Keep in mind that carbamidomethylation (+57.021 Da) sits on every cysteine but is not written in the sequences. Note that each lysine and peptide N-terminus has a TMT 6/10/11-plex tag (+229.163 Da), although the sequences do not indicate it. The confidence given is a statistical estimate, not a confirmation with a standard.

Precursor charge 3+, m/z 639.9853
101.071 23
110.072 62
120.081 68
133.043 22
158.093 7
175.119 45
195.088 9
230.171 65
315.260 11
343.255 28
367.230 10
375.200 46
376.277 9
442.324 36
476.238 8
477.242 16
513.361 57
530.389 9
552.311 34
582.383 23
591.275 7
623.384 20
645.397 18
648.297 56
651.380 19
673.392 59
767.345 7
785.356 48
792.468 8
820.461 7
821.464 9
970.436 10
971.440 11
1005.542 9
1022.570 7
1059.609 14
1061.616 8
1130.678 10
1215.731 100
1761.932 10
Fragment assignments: {"175.119": "y1 +R", "375.200": "y3 +AE", "591.275": "y5 +TD", "648.297": "y6 +G", "785.356": "y7 +H", "970.436": "y9 +GQ", "343.255": "b1 +L", "442.324": "b2 +V", "513.361": "b3 +A", "673.392": "b4 +C", "820.461": "b5 +F", "1005.542": "b7 +QG", "158.093": "y1-NH3", "767.345": "y7-H2O", "315.260": "a1", "645.397": "a4", "792.468": "a5", "195.088": "int HG", "101.071": "immonium Q", "110.072": "immonium H", "120.081": "immonium F", "133.043": "immonium C(cam)", "230.171": "intact tag", "971.440": "y9 isotope"}
Top hit: LVACFQGQHGTDAER
Confidence: near certain
Chemical formula: C78[13C]4H129N24[15N]O26S
Theoretical neutral mass: 1916.9366 Da
Backbone bonds with an ion: 12 of 14
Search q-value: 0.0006
Neutral mass: 1916.934 Da

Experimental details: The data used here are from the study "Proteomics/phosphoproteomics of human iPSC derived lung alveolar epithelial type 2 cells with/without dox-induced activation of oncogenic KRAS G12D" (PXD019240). Species: Homo sapiens. Sample details: strain: iPSC line with NKX2-1 GFP and SFTPC tdTomato reporters; material: iPSC-derived alveolar epithelial type 2 cells; genotype: doxycycline-inducible KRAS G12D in AAVS1; extract: whole proteome; tmt mix: doxycycline vs vehicle. Digestion of the proteins employed trypsin. The spectra were recorded on Q Exactive HF-X. Processing: isotope clusters collapsed and converted to charge 1; other peaks left as measured.